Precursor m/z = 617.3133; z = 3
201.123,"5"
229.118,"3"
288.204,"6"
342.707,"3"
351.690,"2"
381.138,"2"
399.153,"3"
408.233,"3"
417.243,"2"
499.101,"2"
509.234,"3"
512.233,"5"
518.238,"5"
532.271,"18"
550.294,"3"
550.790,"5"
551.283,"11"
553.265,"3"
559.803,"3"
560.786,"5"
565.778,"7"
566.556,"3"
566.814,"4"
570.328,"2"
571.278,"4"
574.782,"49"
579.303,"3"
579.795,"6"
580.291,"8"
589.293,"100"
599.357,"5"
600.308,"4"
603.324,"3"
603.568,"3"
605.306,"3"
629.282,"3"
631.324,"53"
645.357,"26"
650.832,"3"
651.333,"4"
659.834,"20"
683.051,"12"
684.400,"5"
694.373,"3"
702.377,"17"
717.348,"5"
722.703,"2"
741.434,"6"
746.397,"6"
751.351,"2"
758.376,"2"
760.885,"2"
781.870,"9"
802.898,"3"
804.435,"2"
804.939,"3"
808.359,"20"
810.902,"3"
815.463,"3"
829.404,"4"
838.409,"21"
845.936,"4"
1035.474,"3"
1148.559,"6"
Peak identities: y2+ +IR (288.204), y3+ +E (417.243), y4+ +D (532.271), y5+ +G (589.293), y6+ +L (702.377), y6++ (351.690), y7+ +L (815.463), y7++ (408.233), b9+ (1035.474), b9++ (518.238), b10+ +L (1148.559), b10++ (574.782), b11++ +L (631.324), b12++ +G (659.834), b13++ +D (717.348), b14++ +E (781.870), b15++ +I (838.409), y5-H2O+ (571.278), b9-H2O++ (509.234), b10-H2O++ (565.778), b12-H2O++ (650.832), b15-H2O++ (829.404), b12-H2O++ M+1 (651.333)
Sequence: DRFLESASELLGDEIR
Probability: 0.90
PTMs: none
Formula: C79H128N22O29
Calculated monoisotopic mass: 1848.9218 Da
Intensity explained: 63%
Bond coverage: 7 of 15
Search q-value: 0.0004
Measured neutral mass: 1848.918 Da
Residues the ladder does not order: D1-E9

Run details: Proteolysis: trypsin. Precursors were fragmented using CID; instrument: LTQ Orbitrap Velos.